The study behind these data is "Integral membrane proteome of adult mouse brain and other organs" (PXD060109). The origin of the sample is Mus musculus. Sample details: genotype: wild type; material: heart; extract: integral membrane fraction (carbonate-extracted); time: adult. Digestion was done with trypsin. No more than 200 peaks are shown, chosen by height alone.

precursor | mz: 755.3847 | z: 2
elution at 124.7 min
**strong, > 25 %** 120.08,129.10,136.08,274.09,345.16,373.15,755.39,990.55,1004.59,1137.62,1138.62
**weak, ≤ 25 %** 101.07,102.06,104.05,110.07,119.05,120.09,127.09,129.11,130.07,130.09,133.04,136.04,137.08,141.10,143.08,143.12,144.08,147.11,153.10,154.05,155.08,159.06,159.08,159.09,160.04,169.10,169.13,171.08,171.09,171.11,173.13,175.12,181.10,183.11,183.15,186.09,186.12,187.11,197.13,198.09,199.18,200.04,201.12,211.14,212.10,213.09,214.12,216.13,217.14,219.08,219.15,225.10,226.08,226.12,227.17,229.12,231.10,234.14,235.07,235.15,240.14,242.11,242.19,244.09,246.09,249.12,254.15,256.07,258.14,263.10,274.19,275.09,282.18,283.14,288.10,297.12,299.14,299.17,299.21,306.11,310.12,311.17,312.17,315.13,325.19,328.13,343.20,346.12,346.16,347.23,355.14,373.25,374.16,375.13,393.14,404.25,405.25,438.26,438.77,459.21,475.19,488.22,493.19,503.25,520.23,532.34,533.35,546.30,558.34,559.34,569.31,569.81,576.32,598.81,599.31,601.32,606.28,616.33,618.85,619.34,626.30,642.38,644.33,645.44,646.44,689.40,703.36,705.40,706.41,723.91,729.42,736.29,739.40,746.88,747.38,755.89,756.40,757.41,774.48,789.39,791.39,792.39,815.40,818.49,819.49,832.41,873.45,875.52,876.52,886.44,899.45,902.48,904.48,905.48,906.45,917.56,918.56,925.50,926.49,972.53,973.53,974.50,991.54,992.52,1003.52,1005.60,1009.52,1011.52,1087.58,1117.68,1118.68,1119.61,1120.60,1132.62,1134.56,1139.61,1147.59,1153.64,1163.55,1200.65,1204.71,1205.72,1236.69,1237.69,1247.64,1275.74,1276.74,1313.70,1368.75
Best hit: (fo)-MNVFDTELKGLSK (90%)
Chemical formula: C66H108N16O22S
Theoretical neutral mass: 1508.7545 Da
Explained intensity: 46%
Cleavages seen: 12 of 12
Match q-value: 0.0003
Protein: Sarcoplasmic/endoplasmic reticulum calcium ATPase 2 (Atp2a2, O55143)
Observed mass: 1508.755 Da
Stretches of unproven order: none
Peak labels: 147.11 is y1, 234.14 is y2, 347.23 is y3, 404.25 is y4, 532.34 is y5, 645.44 is y6, 774.48 is y7, 875.52 is y8, 438.26 is y8^2, 990.55 is y9, 1137.62 is y10, 569.31 is y10^2, 1236.69 is y11, 618.85 is y11^2, 160.04 is b1, 274.09 is b2, 373.15 is b3, 520.23 is b4, 736.29 is b6, 129.10 is y1-H2O, 130.09 is y1-NH3, 216.13 is y2-H2O, 972.53 is y9-H2O, 1119.61 is y10-H2O, 256.07 is b2-H2O, 355.14 is b3-H2O, 246.09 is a2, 345.16 is a3, 746.88 is prec-NH3^2, 143.12 is internal GL-CO, 171.11 is internal GL, 173.13 is internal LS-CO, 183.11 is internal LS-H2O, 186.12 is internal KG, 201.12 is internal LS, 213.09 is internal TE-H2O, 214.12 is internal NV, 231.10 is internal TE, 240.14 is internal GLS-H2O, 242.19 is internal LK, 258.14 is internal GLS, 263.10 is internal FD, 299.21 is internal LKG, 346.12 is internal DTE, 459.21 is internal DTEL, 493.19 is internal FDTE, 102.06 is imm E, 104.05 is imm M, 120.08 is imm F, 235.15 is y2 iso1, 275.09 is b2 iso1, 346.16 is a3 iso1, 374.16 is b3 iso1, 405.25 is y4 iso1, 438.77 is y8^2 iso1, 533.35 is y5 iso1, 569.81 is y10^2 iso1, 646.44 is y6 iso1, 747.38 is prec-NH3^2 iso1, 876.52 is y8 iso1, 991.54 is y9 iso1, 1120.60 is y10-H2O iso1, 1138.62 is y10 iso1, 1237.69 is y11 iso1